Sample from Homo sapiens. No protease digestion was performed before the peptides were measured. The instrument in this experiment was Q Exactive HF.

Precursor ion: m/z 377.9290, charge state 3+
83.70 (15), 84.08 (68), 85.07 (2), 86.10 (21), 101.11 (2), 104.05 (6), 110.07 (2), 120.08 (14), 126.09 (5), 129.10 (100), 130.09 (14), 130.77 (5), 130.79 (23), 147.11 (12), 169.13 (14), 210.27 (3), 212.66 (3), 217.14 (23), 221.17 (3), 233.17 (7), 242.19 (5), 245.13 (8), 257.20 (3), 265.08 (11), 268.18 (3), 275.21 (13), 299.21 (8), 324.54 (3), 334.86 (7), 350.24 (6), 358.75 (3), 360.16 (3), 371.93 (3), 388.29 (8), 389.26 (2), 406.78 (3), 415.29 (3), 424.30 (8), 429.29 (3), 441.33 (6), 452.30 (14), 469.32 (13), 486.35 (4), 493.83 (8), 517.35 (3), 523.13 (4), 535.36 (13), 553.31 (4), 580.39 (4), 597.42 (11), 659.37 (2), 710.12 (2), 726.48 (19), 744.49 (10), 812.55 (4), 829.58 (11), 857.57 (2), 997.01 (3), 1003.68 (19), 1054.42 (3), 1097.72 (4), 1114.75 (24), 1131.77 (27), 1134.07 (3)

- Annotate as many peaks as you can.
  Imm-K-NH3 at 84.08; Imm-L/I at 86.10; a1 at 101.11; Imm-F at 120.08; y1-H2O at 129.10; y1-NH3 at 130.09; y1 at 147.11; y2-H2O at 257.20; y2 at 275.21; b5++ at 299.21; parent-H2O+++ at 371.93; y3 at 388.29; int(LKF) at 389.26; b7++ at 429.29; a4 at 441.33; b4-NH3 at 452.30; b4 at 469.32; y8-NH3++ at 493.83; y4-H2O at 517.35; y4 at 535.36; b5-NH3 at 580.39; b5 at 597.42; b6-H2O at 726.48; b6 at 744.49; a7 at 829.58; b7 at 857.57; y8 at 1003.68; parent at 1131.77

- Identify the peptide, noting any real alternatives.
  KRALKFIKK (secure)

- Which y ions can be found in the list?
  y1, y2, y3, y4 and y8.

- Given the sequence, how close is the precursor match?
  m/z calculated: 377.9290. Resulting error: 0.0 ppm.

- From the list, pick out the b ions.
  b4, b5, b6 and b7.

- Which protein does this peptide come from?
  Large ribosomal subunit protein eL36 (RPL36, Q9Y3U8), residues 67 to 75.